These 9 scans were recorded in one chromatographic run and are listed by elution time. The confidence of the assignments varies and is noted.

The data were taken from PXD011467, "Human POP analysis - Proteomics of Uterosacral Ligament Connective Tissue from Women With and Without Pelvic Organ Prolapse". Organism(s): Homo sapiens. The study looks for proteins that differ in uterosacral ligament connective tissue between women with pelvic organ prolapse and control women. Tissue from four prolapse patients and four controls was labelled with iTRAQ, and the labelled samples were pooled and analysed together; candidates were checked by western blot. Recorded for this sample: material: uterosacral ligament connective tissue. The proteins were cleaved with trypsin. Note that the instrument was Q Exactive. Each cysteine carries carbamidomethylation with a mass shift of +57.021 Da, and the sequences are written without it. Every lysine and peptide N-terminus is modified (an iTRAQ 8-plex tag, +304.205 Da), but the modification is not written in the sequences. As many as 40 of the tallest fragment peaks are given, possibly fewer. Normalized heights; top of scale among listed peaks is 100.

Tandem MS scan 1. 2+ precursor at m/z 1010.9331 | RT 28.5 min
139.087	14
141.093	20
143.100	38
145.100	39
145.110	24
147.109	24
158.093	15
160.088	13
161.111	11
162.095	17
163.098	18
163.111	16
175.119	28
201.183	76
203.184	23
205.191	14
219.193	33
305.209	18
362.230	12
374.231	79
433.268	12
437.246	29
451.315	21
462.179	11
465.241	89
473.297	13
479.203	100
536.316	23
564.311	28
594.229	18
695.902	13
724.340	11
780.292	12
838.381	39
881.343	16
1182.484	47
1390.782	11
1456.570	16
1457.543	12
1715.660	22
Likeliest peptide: CVCNPGFTGEDCGSR picked at isotope +1
Conf.: 0.99
Annotated peaks: 158.09: y1-NH3 | 175.12: y1 | 437.25: a1 | 462.18: y4-NH3 | 465.24: b1 | 479.20: y4 | 536.32: a2 | 564.31: b2 | 594.23: y5 | 724.34: b3 | 780.29: y7 | 838.38: b4 | 881.34: y8 | 1182.48: y11 | 1456.57: y13

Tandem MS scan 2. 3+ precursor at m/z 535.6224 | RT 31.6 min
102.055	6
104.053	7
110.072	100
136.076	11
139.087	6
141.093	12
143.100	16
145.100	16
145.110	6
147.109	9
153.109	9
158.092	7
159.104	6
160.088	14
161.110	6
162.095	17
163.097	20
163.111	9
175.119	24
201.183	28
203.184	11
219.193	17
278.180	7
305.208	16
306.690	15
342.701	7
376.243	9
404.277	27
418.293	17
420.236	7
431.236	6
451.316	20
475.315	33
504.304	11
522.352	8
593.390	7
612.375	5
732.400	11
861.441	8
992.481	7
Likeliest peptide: VAHMETSLGQAR picked at isotope +1
Conf.: 0.99
Annotated peaks: 102.06: imm E | 104.05: imm M | 110.07: imm H | 158.09: y1-NH3 | 175.12: y1 | 306.69: b3^2 | 404.28: b1 | 431.24: y4 | 475.32: b2 | 612.38: b3 | 732.40: y7 | 861.44: y8 | 992.48: y9

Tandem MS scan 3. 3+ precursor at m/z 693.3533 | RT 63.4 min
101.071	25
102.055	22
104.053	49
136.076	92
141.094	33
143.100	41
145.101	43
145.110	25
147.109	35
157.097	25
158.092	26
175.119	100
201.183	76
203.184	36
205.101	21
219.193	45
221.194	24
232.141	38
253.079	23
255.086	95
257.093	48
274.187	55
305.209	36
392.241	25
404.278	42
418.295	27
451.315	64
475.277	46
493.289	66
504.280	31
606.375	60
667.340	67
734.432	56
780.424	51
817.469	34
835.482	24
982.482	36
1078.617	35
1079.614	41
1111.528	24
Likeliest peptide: STLQTMESDIYTEVR picked at isotope +1
Conf.: 0.99
Annotated peaks: 101.07: imm Q | 102.06: imm E | 104.05: imm M | 136.08: imm Y | 158.09: y1-NH3 | 175.12: y1 | 274.19: y2 | 392.24: b1 | 475.28: b2-H2O | 493.29: b2 | 504.28: y4 | 606.38: b3 | 667.34: y5 | 734.43: b4 | 780.42: y6 | 817.47: b5-H2O | 835.48: b5 | 982.48: y8 | 1111.53: y9

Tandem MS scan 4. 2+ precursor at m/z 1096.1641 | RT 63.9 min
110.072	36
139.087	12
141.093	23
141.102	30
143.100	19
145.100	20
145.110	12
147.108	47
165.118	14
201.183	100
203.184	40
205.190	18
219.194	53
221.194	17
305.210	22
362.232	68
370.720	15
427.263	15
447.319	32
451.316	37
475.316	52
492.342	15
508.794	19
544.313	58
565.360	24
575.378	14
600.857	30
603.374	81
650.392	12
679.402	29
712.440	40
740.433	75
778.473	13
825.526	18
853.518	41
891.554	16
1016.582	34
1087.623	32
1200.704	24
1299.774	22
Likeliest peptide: GLQHLYALVLVNNK picked at isotope +1
Conf.: 0.99
Annotated peaks: 110.07: imm H | 305.21: whole tag | 362.23: b1 | 447.32: a2 | 451.32: y1 | 475.32: b2 | 544.31: b7^2 | 565.36: y2 | 575.38: a3 | 600.86: b8^2 | 603.37: b3 | 650.39: b9^2 | 679.40: y3 | 712.44: a4 | 740.43: b4 | 778.47: y4 | 825.53: a5 | 853.52: b5 | 891.55: y5 | 1016.58: b6 | 1087.62: b7 | 1200.70: b8 | 1299.77: b9

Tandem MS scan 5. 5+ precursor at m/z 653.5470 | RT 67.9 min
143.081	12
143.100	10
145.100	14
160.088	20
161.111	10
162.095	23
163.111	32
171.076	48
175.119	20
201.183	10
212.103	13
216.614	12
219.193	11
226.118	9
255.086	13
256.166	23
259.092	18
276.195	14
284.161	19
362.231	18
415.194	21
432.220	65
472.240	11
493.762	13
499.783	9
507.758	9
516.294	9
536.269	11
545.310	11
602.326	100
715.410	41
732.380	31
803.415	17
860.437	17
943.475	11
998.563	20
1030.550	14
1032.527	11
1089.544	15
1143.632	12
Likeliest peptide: FISGSM[Oxidation]AGATAQTFIYPMEVMKTR picked at isotope +2
Conf.: 0.50
Could also be: something else (confidence 0.50)
Annotated peaks: 175.12: y1 | 943.48: b6

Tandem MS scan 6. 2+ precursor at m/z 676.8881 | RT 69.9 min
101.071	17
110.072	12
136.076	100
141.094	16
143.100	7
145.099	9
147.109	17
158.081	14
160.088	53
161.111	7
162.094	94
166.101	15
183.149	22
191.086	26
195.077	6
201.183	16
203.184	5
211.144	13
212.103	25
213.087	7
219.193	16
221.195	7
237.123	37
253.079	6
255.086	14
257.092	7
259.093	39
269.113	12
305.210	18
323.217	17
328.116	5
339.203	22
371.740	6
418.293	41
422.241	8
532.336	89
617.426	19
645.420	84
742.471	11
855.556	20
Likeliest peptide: INLPIQTYS
Conf.: 0.99
Annotated peaks: 101.07: imm Q | 136.08: imm Y | 269.11: y2 | 305.21: whole tag | 339.20: int PIQ | 418.29: b1 | 532.34: b2 | 617.43: a3 | 645.42: b3 | 742.47: b4 | 855.56: b5

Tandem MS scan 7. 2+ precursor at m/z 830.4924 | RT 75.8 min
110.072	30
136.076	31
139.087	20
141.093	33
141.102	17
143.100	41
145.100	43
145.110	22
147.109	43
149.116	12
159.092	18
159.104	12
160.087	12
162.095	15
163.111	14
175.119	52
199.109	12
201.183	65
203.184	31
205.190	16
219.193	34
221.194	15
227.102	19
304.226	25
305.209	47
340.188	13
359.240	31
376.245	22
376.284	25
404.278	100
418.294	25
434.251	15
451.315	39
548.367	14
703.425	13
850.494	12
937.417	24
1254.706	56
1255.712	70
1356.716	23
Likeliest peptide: VPEILQLSDALR picked at isotope +2
Conf.: 0.35
Could also be: something else (confidence 0.65)
Annotated peaks: 175.12: y1 | 340.19: int PEI | 359.24: y3 | 376.28: a1 | 404.28: b1 | 1254.71: y11 | 1255.71: y11 M+1

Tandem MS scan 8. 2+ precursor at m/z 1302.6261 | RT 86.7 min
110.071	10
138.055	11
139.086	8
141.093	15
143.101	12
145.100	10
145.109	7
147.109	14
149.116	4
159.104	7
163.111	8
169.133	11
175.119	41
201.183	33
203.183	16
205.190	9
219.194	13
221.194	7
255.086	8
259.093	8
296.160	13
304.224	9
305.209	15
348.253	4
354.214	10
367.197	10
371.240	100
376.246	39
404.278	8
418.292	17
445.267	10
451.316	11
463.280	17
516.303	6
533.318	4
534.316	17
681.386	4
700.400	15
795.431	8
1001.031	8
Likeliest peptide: ASAFNSWFENAEEDLTDPVR picked at isotope +2
Conf.: 0.90
Annotated peaks: 175.12: y1 | 259.09: int EE | 348.25: a1 | 354.21: y3-NH3 | 371.24: y3 | 376.25: b1 | 445.27: b2-H2O | 463.28: b2 | 516.30: b3-H2O | 534.32: b3 | 681.39: b4 | 700.40: y6 | 795.43: b5

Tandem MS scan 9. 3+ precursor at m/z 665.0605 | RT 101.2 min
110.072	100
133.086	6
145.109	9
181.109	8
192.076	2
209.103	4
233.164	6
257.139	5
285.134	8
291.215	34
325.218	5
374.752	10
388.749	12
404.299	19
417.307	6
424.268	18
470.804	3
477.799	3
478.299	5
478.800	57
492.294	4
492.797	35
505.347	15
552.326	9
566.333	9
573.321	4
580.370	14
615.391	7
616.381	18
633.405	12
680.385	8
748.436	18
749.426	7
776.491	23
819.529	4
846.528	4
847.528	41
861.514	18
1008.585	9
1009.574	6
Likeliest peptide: none found